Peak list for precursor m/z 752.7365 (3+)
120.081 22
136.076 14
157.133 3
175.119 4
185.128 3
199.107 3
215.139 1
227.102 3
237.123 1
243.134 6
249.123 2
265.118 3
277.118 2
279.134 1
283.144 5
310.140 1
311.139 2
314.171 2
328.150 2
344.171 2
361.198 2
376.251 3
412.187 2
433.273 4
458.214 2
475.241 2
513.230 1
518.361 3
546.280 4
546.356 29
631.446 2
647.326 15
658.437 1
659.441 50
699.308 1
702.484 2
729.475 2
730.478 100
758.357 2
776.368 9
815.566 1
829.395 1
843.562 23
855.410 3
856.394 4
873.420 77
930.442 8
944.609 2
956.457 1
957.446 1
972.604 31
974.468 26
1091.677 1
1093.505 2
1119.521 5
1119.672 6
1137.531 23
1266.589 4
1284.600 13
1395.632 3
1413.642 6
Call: [TMTpro]-AGLLALEFYTPETANWR
Chance of being right: 99%
Mods: a TMTpro tag on the N-terminus
Formula: C99[13C]7H159N23[15N]2O29
Precursor mass error: -1.5 ppm
Explained intensity: 97%
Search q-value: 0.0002
Neutral mass: 2255.188 Da
Stretches of unproven order: none
Fragment matches: 120.081 imm. F, 136.076 imm. Y, 157.133 internal LA-CO, 175.119 y(1), 185.128 internal LA, 199.107 internal TP, 215.139 internal LE-CO, 227.102 internal PE, 237.123 internal YT-CO, 243.134 internal LE, 249.123 internal EF-CO, 265.118 internal YT, 277.118 internal EF, 283.144 internal FY-CO, 310.140 internal TPE-H2O, 311.139 internal FY, 314.171 internal ALE, 328.150 internal TPE, 344.171 y(2)-NH3, 361.198 y(2), 376.251 b(1), 412.187 internal FYT, 433.273 b(2), 458.214 y(3)-NH3, 475.241 y(3), 513.230 internal PETAN, 518.361 a(3), 546.280 y(4), 546.356 b(3), 631.446 a(4), 647.326 y(5), 659.441 b(4), 699.308 internal PETANW, 702.484 a(5), 730.478 b(5), 758.357 y(6)-H2O, 776.368 y(6), 815.566 a(6), 843.562 b(6), 855.410 y(7)-H2O, 856.394 y(7)-NH3, 873.420 y(7), 944.609 a(7), 956.457 y(8)-H2O, 957.446 y(8)-NH3, 972.604 b(7), 974.468 y(8), 1091.677 a(8), 1119.521 y(9)-H2O, 1119.672 b(8), 1137.531 y(9), 1266.589 y(10)-H2O, 1284.600 y(10), 1395.632 y(11)-H2O, 1413.642 y(11)

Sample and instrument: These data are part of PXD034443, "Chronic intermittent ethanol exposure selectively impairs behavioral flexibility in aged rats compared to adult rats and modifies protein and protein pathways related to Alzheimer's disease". Biological source: Rattus norvegicus. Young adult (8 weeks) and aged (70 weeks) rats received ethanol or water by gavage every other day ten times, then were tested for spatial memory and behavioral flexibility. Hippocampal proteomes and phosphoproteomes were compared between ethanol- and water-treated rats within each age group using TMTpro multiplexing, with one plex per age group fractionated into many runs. Recorded for this sample: material: hippocampus; time: aged (70 weeks old at start); tmt mix: ethanol gavage and water gavage rats; fraction: 11. Enzymatic digestion was performed using trypsin. Mass spectrometer: Q Exactive HF.